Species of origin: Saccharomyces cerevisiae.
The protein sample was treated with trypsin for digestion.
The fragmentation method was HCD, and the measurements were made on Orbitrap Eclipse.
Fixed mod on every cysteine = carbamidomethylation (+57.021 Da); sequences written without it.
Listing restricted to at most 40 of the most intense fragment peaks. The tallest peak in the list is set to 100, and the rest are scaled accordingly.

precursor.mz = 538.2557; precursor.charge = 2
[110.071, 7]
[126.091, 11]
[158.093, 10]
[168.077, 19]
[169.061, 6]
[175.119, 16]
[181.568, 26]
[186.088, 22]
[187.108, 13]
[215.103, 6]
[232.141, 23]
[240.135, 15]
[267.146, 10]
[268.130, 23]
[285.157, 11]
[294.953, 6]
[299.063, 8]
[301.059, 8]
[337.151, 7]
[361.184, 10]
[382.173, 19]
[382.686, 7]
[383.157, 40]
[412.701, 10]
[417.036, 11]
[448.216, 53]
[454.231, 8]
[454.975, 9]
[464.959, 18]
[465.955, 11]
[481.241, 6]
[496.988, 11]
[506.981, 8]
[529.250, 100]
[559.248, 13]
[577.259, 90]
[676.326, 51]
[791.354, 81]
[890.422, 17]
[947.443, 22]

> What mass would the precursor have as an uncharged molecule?
Using (m/z − 1.00728) × 2, the mass is 1074.497 Da.

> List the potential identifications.
QGVDVESEGR (99%)

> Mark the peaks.
a2 158.093 | b2-H2O 168.077 | b2-NH3 169.061 | y1 175.119 | b2 186.088 | internal-VD-CO 187.108 | internal-VD 215.103 | y2 232.141 | b3-H2O 267.146 | b3-NH3 268.130 | b3 285.157 | y3 361.184 | b4-H2O 382.173 | b4-NH3 383.157 | y4 448.216 | b5-H2O 481.241 | precursor-H2O++ 529.250 | y5-H2O 559.248 | y5 577.259 | y6 676.326 | y7 791.354 | y8 890.422 | y9 947.443

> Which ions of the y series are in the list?
y1, y2, y3, y4, y5, y6, y7, y8 and y9.

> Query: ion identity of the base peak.
m/z 529.250: precursor-H2O++, the whole peptide after loss of water.

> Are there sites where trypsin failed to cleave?
Zero.